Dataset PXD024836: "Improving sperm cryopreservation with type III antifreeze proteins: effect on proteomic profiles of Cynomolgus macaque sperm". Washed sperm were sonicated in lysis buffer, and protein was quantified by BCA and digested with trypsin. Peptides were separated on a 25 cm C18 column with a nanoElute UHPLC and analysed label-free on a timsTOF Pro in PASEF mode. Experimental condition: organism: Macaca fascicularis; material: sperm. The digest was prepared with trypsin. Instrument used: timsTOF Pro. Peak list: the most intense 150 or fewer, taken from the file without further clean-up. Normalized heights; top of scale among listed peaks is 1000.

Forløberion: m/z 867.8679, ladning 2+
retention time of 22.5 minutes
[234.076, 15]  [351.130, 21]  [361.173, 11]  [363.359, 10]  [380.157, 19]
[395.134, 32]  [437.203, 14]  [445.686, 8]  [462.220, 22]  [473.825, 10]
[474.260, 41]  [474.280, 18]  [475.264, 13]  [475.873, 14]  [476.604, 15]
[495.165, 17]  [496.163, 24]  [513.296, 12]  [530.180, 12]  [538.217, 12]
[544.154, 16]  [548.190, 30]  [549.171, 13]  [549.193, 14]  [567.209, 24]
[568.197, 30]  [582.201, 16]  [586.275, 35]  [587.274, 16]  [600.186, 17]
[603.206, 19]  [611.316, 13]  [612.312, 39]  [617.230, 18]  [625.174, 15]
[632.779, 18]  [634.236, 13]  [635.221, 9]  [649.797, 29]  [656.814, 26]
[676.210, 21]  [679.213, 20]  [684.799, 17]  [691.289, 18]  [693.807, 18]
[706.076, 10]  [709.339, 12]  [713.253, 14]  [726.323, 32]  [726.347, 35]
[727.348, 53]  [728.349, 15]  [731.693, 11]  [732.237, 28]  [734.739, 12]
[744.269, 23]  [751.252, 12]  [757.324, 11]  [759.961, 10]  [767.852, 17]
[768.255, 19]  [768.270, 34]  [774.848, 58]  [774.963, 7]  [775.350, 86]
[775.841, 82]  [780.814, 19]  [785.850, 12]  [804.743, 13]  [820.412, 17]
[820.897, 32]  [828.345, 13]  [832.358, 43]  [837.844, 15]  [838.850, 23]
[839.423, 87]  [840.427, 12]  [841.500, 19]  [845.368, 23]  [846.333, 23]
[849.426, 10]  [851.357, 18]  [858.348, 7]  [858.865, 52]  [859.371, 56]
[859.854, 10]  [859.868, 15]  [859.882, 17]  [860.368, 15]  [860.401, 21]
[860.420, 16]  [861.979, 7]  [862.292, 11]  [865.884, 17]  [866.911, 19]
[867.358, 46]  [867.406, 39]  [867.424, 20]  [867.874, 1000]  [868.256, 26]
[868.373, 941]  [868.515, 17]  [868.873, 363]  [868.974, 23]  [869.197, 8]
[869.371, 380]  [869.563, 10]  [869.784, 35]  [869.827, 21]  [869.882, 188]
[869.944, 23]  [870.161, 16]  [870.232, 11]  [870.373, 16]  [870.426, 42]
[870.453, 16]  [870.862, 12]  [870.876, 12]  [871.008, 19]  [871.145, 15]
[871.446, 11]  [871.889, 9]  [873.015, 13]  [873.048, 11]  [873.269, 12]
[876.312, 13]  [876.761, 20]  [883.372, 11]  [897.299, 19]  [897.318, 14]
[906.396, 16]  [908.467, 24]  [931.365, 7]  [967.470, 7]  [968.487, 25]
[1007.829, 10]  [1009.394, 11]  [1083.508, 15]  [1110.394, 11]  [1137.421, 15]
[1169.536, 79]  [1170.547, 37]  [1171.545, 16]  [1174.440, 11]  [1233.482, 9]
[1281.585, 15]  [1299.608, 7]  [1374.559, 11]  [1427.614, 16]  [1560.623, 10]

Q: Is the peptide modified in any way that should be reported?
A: No modification to report.

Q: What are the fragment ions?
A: y3 +ADR (361.173), y4 +L (474.260), y5 +H (611.316), y6 +D (726.347), y7 +I (839.423), y8 +Q (967.470), y10 +SD (1169.536), y11^2 +E (649.797), y13^2 +YS (774.848), y14^2 +D (832.358), b7 (768.255), b9 +QI (1009.394), b12 +DHL (1374.559), b14 +AD (1560.623), b14^2 (780.814), y12-NH3^2 (684.799), b5-H2O (548.190), b6-H2O (635.221), parent-H2O^2 (858.865), parent^2 (867.874), internal DYSE (495.165), y4+i (475.264), b5-H2O+i (549.193), y13^2+i (775.350), y7+i (840.427), parent-H2O^2+i (859.371), parent-H2O^2+2i (859.868), parent-H2O^2+3i (860.368), parent^2+i (868.373), parent^2+2i (868.873), parent^2+3i (869.371), y10+i (1170.547), y10+2i (1171.545)

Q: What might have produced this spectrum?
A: ADYSESDQIDHLADR (prob. 0.99)

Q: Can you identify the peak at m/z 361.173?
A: m/z 361.173 is y3: the last 3 residues (ADR), charge 1+.

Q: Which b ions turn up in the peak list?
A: b7, b9, b12 and b14.

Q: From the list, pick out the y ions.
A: y3, y4, y5, y6, y7, y8, y10, y11, y13 and y14.

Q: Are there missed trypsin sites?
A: There are none.